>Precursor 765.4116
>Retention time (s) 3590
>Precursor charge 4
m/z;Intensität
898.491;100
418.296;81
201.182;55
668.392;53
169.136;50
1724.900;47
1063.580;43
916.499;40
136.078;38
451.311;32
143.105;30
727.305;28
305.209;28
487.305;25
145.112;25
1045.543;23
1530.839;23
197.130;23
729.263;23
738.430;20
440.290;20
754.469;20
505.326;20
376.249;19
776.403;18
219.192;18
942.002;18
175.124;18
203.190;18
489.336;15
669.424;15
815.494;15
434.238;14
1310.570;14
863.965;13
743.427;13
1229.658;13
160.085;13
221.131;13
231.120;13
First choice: [+304.2054]-ISYFTFIGTPVQATNMNDFK[+304.2054]R [0.90]
Mods: an iTRAQ 8-plex tag on the N-terminus and an iTRAQ 8-plex tag on K20
Calculated mass: 3057.6207 Da
Error: -1.1 ppm
Explained intensity: 46%
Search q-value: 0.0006
Organism: Homo sapiens
Measured neutral mass: 3057.617 Da
Order not fixed by the main ion series: F4-T5, G8-T9, P10-V11, Q12-R21
Peak annotations: b5-H2O 898.491, b1 418.296, b3 668.392, y12 1724.900, b6 1063.580, b5 916.499, Y immonium 136.078, tag ion 305.209, b11 1530.839, int. PV 197.130, b2 505.326, y14^2 942.002

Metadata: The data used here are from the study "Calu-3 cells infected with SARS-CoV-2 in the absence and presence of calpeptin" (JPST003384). The sample was sourced from Homo sapiens. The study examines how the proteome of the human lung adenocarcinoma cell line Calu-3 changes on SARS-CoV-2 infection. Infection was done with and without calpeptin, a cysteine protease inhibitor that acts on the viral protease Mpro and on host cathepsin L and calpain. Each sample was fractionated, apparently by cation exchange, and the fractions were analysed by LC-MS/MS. Conditions of this sample: strain: Calu-3; material: cells. Digestion enzyme: trypsin. For these measurements the instrument was TripleTOF 5600.